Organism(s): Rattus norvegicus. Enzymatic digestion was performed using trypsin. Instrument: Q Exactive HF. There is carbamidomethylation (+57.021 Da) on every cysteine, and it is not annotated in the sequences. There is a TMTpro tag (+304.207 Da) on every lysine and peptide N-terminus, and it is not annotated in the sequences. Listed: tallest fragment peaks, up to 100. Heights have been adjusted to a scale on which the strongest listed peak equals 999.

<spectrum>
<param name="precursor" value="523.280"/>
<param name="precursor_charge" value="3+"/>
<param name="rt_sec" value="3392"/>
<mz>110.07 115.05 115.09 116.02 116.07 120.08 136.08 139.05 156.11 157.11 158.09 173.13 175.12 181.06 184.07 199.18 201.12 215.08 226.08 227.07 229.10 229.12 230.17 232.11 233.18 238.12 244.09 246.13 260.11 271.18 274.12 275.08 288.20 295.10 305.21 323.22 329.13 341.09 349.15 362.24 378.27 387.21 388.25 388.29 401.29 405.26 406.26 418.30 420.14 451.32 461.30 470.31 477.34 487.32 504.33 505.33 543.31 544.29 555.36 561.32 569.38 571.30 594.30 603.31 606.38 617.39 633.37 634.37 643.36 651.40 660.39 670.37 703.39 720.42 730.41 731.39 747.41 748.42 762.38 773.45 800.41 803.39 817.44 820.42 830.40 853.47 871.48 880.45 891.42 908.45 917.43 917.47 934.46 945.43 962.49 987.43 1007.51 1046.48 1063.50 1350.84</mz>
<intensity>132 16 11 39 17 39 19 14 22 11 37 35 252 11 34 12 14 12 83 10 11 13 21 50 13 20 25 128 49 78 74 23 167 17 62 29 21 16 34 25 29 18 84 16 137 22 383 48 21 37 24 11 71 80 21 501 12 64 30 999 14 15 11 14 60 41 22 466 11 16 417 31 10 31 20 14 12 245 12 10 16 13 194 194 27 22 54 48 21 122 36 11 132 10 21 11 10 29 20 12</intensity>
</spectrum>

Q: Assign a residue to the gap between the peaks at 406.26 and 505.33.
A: Observed difference: 99.07. Matching residue: valine (V). Residue mass: 99.07.

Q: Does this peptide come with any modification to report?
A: No, there is none to report.

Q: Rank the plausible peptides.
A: TVENCVCILR, 0.99

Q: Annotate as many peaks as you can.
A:
175.12  y1
288.20  y2
401.29  y3
561.32  y4
660.39  y5
820.42  y6
934.46  y7
1063.50  y8
406.26  b1
505.33  b2
634.37  b3
748.42  b4
908.45  b5
1007.51  b6
157.11  y1-H2O
158.09  y1-NH3
271.18  y2-NH3
543.31  y4-H2O
544.29  y4-NH3
643.36  y5-NH3
803.39  y6-NH3
917.43  y7-NH3
1046.48  y8-NH3
487.32  b2-H2O
730.41  b4-H2O
731.39  b4-NH3
891.42  b5-NH3
378.27  a1
477.34  a2
606.38  a3
720.42  a4
880.45  a5
201.12  int(VE-CO)
226.08  int(EN-H2O)
229.12  int(VE)
232.11  int(CV-CO)
244.09  int(EN)
246.13  int(CI-CO)
260.11  int(CV)
274.12  int(CI)
275.08  int(NC)
387.21  int(CIL)
420.14  int(CVC)
305.21  tag ion

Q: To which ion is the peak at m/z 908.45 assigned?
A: Assignment for m/z 908.45: b5, i.e. the first 5 residues (TVENC), charge 1+.

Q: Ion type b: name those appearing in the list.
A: b1, b2, b3, b4, b5 and b6.

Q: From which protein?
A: Catenin delta-2 (Ctnnd2, O35116), residues 198 to 207; number of other genes with the same peptide: 1.